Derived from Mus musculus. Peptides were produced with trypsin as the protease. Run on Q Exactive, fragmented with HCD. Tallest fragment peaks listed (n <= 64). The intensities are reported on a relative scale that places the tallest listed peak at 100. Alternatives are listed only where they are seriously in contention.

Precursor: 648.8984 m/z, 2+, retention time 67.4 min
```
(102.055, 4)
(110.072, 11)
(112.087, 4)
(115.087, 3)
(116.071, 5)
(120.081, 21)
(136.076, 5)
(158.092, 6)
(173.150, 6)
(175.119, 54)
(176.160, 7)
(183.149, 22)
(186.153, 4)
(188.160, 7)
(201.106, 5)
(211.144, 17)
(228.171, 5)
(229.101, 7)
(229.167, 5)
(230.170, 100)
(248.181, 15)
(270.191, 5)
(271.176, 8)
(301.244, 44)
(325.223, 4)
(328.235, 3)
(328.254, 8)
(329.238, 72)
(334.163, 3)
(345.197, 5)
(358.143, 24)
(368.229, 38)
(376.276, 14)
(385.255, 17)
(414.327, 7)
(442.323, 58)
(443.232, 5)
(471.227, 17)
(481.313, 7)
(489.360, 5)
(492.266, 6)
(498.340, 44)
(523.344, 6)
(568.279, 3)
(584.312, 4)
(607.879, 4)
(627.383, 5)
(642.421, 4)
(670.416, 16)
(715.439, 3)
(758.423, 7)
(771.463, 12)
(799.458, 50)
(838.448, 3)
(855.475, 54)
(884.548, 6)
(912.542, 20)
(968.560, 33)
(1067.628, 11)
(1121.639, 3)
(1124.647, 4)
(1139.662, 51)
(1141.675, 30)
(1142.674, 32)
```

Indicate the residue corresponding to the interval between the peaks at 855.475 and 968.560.
Gap: 113.085 | Match: leucine or isoleucine (L/I) | Residue mass: 113.084

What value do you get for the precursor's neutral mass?
Mass (neutral) 1295.782 Da, computed as (m/z − 1.00728) × 2.

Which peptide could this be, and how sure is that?
(tmt)-VLPMELPIR
Match confidence: very high, 99%
Close rivals: nothing close

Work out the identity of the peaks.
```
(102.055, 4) [imm(E)]
(110.072, 11) [?]
(112.087, 4) [imm(R-NH3)]
(115.087, 3) [?]
(116.071, 5) [?]
(120.081, 21) [?]
(136.076, 5) [?]
(158.092, 6) [y1-NH3]
(173.150, 6) [?]
(175.119, 54) [y1]
(176.160, 7) [?]
(183.149, 22) [int. LP-CO]
(186.153, 4) [?]
(188.160, 7) [?]
(201.106, 5) [int. PM-CO]
(211.144, 17) [int. LP]
(228.171, 5) [?]
(229.101, 7) [int. PM]
(229.167, 5) [?]
(230.170, 100) [whole tag]
(248.181, 15) [?]
(270.191, 5) [y2-H2O]
(271.176, 8) [y2-NH3]
(301.244, 44) [a1]
(325.223, 4) [?]
(328.235, 3) [?]
(328.254, 8) [?]
(329.238, 72) [b1]
(334.163, 3) [?]
(345.197, 5) [?]
(358.143, 24) [int. PME]
(368.229, 38) [y3-NH3]
(376.276, 14) [?]
(385.255, 17) [y3]
(414.327, 7) [a2]
(442.323, 58) [b2]
(443.232, 5) [?]
(471.227, 17) [int. LPME]
(481.313, 7) [y4-NH3]
(489.360, 5) [?]
(492.266, 6) [?]
(498.340, 44) [y4]
(523.344, 6) [?]
(568.279, 3) [int. PMELP]
(584.312, 4) [?]
(607.879, 4) [?]
(627.383, 5) [y5]
(642.421, 4) [a4]
(670.416, 16) [b4]
(715.439, 3) [?]
(758.423, 7) [y6]
(771.463, 12) [a5]
(799.458, 50) [b5]
(838.448, 3) [y7-NH3]
(855.475, 54) [y7]
(884.548, 6) [a6]
(912.542, 20) [b6]
(968.560, 33) [y8]
(1067.628, 11) [?]
(1121.639, 3) [?]
(1124.647, 4) [?]
(1139.662, 51) [?]
(1141.675, 30) [?]
(1142.674, 32) [?]
```

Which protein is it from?
Cytochrome c oxidase subunit 2 (Mtco2, P00405), residues 143 to 151 (shared; other genes: 1).

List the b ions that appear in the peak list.
b1, b2, b4, b5 and b6.

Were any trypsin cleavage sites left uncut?
It has none.